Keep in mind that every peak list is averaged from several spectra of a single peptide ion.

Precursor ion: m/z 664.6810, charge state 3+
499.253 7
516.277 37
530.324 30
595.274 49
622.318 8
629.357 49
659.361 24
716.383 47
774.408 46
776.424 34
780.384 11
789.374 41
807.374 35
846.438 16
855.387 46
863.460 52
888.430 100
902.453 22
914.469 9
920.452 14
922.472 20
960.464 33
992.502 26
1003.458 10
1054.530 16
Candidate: FLGVTDSSLLADGGELEIR
Confidence: fairly high, 90%
Chemical formula: C87H142N22O31
Calculated monoisotopic mass: 1991.0211 Da
Backbone bonds with an ion: 6 of 18
Order not fixed by the main ion series: F1-S8, L10-A11, D12-G13, L16-R19
Peaks accounted for:
499.253 7 unassigned
516.277 37 unassigned
530.324 30 y4
595.274 49 unassigned
622.318 8 unassigned
629.357 49 unassigned
659.361 24 y5
716.383 47 y6
774.408 46 unassigned
776.424 34 unassigned
780.384 11 unassigned
789.374 41 b8-H2O
807.374 35 b8
846.438 16 unassigned
855.387 46 unassigned
863.460 52 unassigned
888.430 100 y8
902.453 22 b9-H2O
914.469 9 unassigned
920.452 14 b9
922.472 20 unassigned
960.464 33 unassigned
992.502 26 unassigned
1003.458 10 unassigned
1054.530 16 y10-H2O

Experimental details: Species: Zea mays. Method used for fragmentation: CID.